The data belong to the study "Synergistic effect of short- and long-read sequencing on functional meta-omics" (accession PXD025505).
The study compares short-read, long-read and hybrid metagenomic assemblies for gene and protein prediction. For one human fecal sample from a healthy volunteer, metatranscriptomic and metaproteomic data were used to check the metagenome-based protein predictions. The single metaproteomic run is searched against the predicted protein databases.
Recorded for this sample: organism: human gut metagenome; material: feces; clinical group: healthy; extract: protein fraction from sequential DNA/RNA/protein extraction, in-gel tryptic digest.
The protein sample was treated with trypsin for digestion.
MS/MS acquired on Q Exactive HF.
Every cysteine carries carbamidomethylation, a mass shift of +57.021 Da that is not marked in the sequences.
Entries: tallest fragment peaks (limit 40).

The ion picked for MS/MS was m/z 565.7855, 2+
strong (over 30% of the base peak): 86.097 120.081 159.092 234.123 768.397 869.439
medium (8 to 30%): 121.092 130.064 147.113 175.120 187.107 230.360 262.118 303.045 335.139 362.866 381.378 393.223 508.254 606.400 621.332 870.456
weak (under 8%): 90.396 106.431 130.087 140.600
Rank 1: NFTFLDFAR
Chance of being right: 0.99
Mods: none
Molecular formula: C54H75N13O14
Intensity explained: 66%
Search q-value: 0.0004
Precursor neutral mass: 1129.556 Da
Residues whose order the peaks leave open: N1-F2, F7-A8
Identified fragments: 175.120 y1, 393.223 y3, 508.254 y4, 621.332 y5, 768.397 y6, 869.439 y7, 262.118 b2, 234.123 a2, 86.097 imm. L/I, 120.081 imm. F